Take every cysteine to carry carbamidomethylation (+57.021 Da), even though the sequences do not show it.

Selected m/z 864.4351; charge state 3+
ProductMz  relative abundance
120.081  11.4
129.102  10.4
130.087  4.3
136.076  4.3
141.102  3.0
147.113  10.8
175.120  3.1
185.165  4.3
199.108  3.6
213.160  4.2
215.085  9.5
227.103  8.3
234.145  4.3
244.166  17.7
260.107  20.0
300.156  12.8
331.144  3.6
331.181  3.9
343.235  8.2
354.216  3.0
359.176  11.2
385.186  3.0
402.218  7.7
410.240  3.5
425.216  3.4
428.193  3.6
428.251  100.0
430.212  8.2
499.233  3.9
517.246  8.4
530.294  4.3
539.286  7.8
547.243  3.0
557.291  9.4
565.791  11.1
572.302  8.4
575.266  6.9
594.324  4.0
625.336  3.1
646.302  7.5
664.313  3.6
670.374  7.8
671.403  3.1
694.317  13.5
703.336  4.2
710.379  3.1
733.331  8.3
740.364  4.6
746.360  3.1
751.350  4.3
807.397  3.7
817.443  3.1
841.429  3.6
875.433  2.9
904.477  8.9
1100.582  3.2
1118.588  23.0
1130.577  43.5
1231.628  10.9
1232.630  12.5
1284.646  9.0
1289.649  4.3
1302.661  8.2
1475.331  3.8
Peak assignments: imm. F 120.081 | y(1)-18 129.102 | y(1)-17 130.087 | y(1) 147.113 | internal TP 199.108 | internal PE 227.103 | y(2) 234.145 | b(3) 260.107 | a(4) 331.181 | b(4) 359.176 | a(5) 402.218 | y(4)-18 410.240 | internal PAAGQ 425.216 | y(4) 428.251 | b(5) 430.212 | b(6)-18 499.233 | b(6) 517.246 | y(5)-18 539.286 | y(5) 557.291 | y(10)(2+) 565.791 | b(7)-18 646.302 | b(7) 664.313 | y(6) 670.374 | b(8)-18 733.331 | b(8) 751.350 | y(7) 817.443 | y(8) 904.477 | y(10) 1130.577 | y(11) 1231.628 | y(11) M+1 1232.630 | y(12)-18 1284.646 | y(12) 1302.661
Rank 1: GAMVASFSPAAGQLATPESFIEPPSK picked at isotope +1 (90%)
Mods: none
Formula: C116H180N28O37S
Calculated mass: 2589.2785 Da
Matched intensity: 67%
Cleavages seen: 16 of 25
Neutral mass: 2590.283 Da (M+1 peak)

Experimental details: Sample origin: Homo sapiens. The sample was digested using trypsin. Fragmentation method: HCD.